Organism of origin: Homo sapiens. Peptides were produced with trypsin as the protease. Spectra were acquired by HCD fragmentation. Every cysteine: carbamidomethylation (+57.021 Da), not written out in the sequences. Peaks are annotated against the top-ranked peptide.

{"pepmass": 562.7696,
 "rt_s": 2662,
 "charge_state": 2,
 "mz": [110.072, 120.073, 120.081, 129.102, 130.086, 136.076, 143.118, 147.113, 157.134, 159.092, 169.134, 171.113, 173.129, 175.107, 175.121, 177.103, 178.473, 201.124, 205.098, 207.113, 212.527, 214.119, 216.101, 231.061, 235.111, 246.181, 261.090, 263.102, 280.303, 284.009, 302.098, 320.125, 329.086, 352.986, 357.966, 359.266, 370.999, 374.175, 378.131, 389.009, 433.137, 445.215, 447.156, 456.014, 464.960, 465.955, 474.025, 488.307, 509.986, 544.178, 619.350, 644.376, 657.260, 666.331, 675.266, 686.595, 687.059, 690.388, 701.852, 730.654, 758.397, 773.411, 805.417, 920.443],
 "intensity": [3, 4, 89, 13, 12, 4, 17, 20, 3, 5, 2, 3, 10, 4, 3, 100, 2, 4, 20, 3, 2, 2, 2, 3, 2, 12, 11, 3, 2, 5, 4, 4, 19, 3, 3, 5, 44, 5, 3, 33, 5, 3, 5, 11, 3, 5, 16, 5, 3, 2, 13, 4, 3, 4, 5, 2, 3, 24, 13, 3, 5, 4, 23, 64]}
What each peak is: {"F immonium": 120.08, "y1-18": 129.10, "y1-17": 130.09, "y1": 147.11, "a2": 177.10, "b2": 205.10, "internal-DN[+0.9840]": 231.06, "y2": 246.18, "internal-ME": 261.09, "internal-FD": 263.10, "internal-DN[+0.9840]A": 302.10, "b3": 320.13, "y3": 359.27, "internal-MEL": 374.18, "internal-FDN[+0.9840]": 378.13, "internal-DN[+0.9840]AM": 433.14, "internal-AMEL": 445.22, "internal-N[+0.9840]AME": 447.16, "y4": 488.31, "y5": 619.35, "y6": 690.39, "y7": 805.42, "y8": 920.44}
Interpretation: GFDN[+0.9840]AMELVK [high]
Formula: C49H77N11O17S | Calculated monoisotopic mass: 1123.5220 Da | Cleavages seen: 8 of 9 | Protein match: FYVE, RhoGEF and PH domain-containing protein 4 (FGD4, Q96M96) | Taxon: Homo sapiens | Neutral mass: 1123.525 Da | Order not shown by the fragments: G1-F2